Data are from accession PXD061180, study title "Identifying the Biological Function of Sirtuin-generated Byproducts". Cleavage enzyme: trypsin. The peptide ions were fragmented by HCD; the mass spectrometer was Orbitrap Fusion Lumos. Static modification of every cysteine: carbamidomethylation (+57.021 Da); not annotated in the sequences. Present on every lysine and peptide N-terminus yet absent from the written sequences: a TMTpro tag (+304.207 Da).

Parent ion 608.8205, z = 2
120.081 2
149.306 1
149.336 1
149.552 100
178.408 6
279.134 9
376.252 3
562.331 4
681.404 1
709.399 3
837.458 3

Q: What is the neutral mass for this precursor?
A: 1215.626 Da = 2 × (m/z − 1.00728).

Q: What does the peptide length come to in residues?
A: It has 7 residues.

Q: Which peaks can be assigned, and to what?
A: 279.13 y2; 376.25 b1; 562.33 b2; 709.40 b3; 837.46 b4; 681.40 a3; 120.08 imm F

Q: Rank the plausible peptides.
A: AWFQTPY (confidence 0.99)